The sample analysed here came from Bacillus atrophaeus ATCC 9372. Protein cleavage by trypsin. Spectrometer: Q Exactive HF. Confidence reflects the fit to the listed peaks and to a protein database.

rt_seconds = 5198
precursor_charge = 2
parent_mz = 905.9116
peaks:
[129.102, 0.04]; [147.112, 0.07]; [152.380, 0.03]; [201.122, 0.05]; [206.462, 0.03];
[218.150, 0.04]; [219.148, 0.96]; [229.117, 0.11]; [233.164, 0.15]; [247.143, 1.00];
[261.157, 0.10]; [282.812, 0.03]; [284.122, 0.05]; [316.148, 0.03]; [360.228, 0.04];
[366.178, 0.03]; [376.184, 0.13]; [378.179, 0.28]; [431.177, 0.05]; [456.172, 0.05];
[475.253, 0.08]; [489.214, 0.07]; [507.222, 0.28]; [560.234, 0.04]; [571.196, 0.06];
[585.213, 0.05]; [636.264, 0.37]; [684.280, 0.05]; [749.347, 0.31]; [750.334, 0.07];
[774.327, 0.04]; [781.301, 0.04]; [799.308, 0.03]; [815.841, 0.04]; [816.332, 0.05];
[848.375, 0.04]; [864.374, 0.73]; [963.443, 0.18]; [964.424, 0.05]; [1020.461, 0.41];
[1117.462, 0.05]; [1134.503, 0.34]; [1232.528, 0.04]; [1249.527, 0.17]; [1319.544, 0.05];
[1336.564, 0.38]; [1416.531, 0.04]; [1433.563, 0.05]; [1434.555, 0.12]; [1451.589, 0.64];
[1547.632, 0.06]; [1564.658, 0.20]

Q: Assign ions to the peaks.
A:
y1-H2O 129.102
y1 147.112
y2-NH3 201.122
y2 218.150
a2 219.148
int ID 229.117
int FI-CO 233.164
b2 247.143
int FI 261.157
int IDS 316.148
b3 360.228
int FID 376.184
y3 378.179
int IDSD 431.177
b4 475.253
y4-H2O 489.214
y4 507.222
y5 636.264
y6 749.347
b7-NH3 774.327
b8 848.375
y7 864.374
y8 963.443
y9 1020.461
y10 1134.503
y11 1249.527
y12-NH3 1319.544
y12 1336.564
y13-NH3 1434.555
y13 1451.589

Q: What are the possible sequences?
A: VFIDSDNGVDIEEC[Carbamidomethyl]AK (0.99)

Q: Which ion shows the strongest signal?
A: m/z: 247.143 | Ion: b2 | Description: the first 2 residues (VF), charge 1+

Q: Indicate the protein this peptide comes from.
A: Ribosome maturation factor RimP (rimP, A0ABM5LWW4), residues 40 to 55.

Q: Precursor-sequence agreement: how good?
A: Using the theoretical m/z of 905.9118, one obtains an error of -0.2 ppm.